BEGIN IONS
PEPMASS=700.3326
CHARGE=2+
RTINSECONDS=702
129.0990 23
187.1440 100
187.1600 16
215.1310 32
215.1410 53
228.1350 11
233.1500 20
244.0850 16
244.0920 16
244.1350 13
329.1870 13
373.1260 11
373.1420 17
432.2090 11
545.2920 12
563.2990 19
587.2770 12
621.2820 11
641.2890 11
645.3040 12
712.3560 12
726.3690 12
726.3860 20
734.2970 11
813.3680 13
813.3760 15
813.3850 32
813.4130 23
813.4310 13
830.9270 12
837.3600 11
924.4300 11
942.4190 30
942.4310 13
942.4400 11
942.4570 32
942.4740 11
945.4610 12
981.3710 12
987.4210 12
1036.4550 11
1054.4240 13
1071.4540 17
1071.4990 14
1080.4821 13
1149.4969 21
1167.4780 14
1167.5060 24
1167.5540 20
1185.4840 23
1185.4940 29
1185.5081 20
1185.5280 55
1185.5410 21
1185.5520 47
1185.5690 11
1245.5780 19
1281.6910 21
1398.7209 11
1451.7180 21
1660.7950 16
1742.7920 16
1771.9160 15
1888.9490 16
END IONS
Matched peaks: y2 at 233.1500; y5 at 563.2990; y6 at 726.3690; y7 at 813.3850; y8 at 942.4400; y9 at 1071.4990; y10 at 1185.5280; b2 at 215.1410; b3 at 329.1870; b5 at 587.2770; b7 at 837.3600; b9 at 1080.4821; b10 at 1167.5060; y5-H2O at 545.2920; y8-H2O at 924.4300; y9-NH3 at 1054.4240; y11-NH3^2+ at 641.2890; b10-H2O at 1149.4969; a2 at 187.1440; internal-NEE at 373.1420; internal-KDST at 432.2090
Ranking:
* TLNEESYKDSTL (very high, 99%)
Modifications: none; Formula: C59H94N14O25; Calculated mass: 1398.6515 Da; Intensity explained: 39%; Source protein: 14-3-3 protein beta/alpha (YWHAB, P31946); Location: 207-218; Order taken from the database: T1-L2, K8-D9, T11-L12

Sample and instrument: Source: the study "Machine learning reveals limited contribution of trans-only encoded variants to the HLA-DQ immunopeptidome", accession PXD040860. Organism: Homo sapiens. No protease digestion was performed before the peptides were measured. Which instrument? TripleTOF 5600.